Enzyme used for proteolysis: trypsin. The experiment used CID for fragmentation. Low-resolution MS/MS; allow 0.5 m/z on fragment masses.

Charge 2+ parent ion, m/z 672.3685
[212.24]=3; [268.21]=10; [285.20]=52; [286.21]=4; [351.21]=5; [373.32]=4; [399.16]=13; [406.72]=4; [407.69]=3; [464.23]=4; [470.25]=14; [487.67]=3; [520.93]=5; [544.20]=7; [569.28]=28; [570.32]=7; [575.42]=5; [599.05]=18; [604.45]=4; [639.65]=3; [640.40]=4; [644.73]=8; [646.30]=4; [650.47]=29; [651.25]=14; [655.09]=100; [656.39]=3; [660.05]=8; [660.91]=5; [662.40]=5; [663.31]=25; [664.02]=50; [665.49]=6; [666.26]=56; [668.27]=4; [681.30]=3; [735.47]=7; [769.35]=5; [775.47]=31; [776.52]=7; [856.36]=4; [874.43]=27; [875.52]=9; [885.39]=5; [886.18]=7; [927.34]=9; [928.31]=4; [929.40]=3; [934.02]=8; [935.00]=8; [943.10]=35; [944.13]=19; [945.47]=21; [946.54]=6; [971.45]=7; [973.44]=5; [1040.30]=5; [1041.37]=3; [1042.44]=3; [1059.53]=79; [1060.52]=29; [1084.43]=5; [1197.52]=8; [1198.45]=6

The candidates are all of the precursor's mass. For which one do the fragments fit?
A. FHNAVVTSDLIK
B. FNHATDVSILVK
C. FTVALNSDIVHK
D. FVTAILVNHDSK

Choice A, FHNAVVTSDLIK.

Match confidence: 99%
Peak labels: y3+ +LIK 373.32 | y5+ +SD 575.42 | y7+ +VT 775.47 | y8+ +V 874.43 | y9+ +A 945.47 | y10+ +N 1059.53 | y11++ +H 599.05 | b2+ +FH 285.20 | b3+ +N 399.16 | b4+ +A 470.25 | b5+ +V 569.28 | b6+ +V 668.27 | b7+ +T 769.35 | b9+ +SD 971.45 | b10+ +L 1084.43 | b11+ +I 1197.52 | b6-H2O+ 650.47 | a6+ 640.40 | precursor-H2O++ 663.31 | b5+ isotope 570.32 | y7+ isotope 776.52 | y8+ isotope 875.52 | y9+ isotope 946.54 | y10+ isotope 1060.52 | b11+ isotope 1198.45